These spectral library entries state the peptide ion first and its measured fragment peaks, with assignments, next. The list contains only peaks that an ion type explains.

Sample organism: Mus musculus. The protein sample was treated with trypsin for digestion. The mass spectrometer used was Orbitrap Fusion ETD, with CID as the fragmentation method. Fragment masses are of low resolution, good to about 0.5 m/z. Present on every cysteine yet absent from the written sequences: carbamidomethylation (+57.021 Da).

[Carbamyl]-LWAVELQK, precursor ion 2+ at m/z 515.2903
159.1 9 imm. W
258.2 5 y2-NH3
275.2 8 y2
343.2 33 b2
388.3 14 y3
414.3 100 b3
415.3 21 b3 isotope
437.4 31 y7 2+
499.3 31 y4-H2O
506.1 64 prec-H2O 2+
599.4 14 y5-NH3
616.4 58 y5
617.4 19 y5 isotope
642.3 15 b5
643.4 5 b5 isotope
670.4 6 y6-NH3
687.5 62 y6
688.5 18 y6 isotope
755.5 27 b6
756.5 8 b6 isotope
856.5 5 y7-NH3
873.5 45 y7
874.4 14 y7 isotope
883.5 14 b7
884.5 8 b7 isotope
Probability: 0.90

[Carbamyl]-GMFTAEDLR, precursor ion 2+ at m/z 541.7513
175.1 3 y1
232.0 6 b2
288.3 8 y2
351.2 4 a3
379.1 16 b3
380.2 3 b3 isotope
403.2 12 y3
404.2 2 y3 isotope
462.2 4 b4-H2O
480.2 22 b4
481.3 6 b4 isotope
491.9 10 y8 2+
532.7 100 prec-H2O 2+
551.2 3 b5
603.4 25 y5
604.4 7 y5 isotope
680.3 9 b6
704.4 29 y6
705.4 11 y6 isotope
795.3 5 b7
851.5 13 y7
852.5 4 y7 isotope
908.4 10 b8
909.4 4 b8 isotope
Probability: 0.90

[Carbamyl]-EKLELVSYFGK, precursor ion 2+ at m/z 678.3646
351.2 13 y3
396.2 17 b3-H2O
414.3 20 b3
514.3 23 y4
543.3 12 b4
592.5 95 y10 2+
601.4 76 y5
602.4 15 y5 isotope
669.3 55 prec-H2O 2+
700.4 49 y6
701.3 11 y6 isotope
738.4 12 b6-NH3
755.4 21 b6
813.5 57 y7
942.5 100 y8
943.5 30 y8 isotope
1055.6 93 y9
1056.6 27 y9 isotope
Probability: 0.85